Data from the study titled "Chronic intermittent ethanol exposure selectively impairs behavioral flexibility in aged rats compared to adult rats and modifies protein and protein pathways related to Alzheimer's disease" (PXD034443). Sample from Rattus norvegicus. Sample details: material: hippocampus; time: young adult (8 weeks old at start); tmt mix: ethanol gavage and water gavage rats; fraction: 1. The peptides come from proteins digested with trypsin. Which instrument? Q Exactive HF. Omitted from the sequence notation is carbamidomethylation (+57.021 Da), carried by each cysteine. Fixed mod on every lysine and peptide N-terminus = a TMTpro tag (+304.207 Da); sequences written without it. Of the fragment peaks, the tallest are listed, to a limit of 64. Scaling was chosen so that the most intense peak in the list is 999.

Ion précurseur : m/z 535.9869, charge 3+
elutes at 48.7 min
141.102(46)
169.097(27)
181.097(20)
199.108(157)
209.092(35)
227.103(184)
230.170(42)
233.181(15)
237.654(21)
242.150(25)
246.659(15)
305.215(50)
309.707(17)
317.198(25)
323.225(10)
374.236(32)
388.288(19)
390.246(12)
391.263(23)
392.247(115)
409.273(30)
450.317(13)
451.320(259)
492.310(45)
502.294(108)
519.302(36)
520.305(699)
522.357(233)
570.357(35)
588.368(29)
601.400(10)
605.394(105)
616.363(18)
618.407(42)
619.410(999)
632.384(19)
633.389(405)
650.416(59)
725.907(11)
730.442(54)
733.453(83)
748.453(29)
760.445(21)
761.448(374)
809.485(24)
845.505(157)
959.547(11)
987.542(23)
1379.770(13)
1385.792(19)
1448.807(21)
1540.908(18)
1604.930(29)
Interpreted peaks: 451.320 is y(1); 522.357 is y(2); 619.410 is y(3); 748.453 is y(4); 845.505 is y(5); 392.247 is b(1); 520.305 is b(2); 633.389 is b(3); 761.448 is b(4); 987.542 is b(6); 601.400 is y(3)-H2O; 730.442 is y(4)-H2O; 502.294 is b(2)-H2O; 616.363 is b(3)-NH3; 492.310 is a(2); 605.394 is a(3); 733.453 is a(4); 959.547 is a(6); 141.102 is int. PA-CO; 169.097 is int. PA; 199.108 is int. PE-CO; 209.092 is int. PE-H2O; 227.103 is int. PE; 242.150 is int. QL; 305.215 is intact tag
Candidate sequences:
1. SQLQPEPAK (firm, 99%)
PTMs: only the fixed ones
Elemental formula: C59[13C]14H122N14[15N]4O21
Calculated mass: 1604.9383 Da
Precursor mass error: +0.4 ppm
Intensity explained: 86%
Measured neutral mass: 1604.939 Da